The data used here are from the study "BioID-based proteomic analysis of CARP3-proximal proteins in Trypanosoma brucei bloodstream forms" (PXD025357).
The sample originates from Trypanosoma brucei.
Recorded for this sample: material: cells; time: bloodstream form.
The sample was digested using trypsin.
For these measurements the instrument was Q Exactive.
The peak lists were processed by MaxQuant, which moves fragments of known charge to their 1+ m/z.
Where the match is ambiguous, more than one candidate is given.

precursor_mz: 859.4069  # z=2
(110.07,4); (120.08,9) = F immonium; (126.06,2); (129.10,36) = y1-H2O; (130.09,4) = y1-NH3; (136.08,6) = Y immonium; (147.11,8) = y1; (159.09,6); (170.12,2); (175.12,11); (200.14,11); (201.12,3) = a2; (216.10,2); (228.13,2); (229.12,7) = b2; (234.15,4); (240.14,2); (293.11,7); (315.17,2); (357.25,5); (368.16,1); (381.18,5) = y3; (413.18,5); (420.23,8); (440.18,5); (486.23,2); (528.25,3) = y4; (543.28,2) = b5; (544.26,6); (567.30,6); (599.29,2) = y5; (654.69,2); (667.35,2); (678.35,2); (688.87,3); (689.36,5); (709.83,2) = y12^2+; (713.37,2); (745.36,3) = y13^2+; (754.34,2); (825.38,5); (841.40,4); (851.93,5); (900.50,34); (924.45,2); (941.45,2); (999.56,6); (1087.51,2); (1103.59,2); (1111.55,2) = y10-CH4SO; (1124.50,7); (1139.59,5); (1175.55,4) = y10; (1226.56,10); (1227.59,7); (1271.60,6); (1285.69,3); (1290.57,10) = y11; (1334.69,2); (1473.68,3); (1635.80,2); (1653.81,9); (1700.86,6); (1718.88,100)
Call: IDAKN[Deamidated]GLENYAFSM[Oxidation]K, 0.95
Modifications: deamidation on N5 and oxidation on M14
Matched intensity: 24%
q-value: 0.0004
Stretches of unproven order: I1-D2, G6-Y10, S13-M14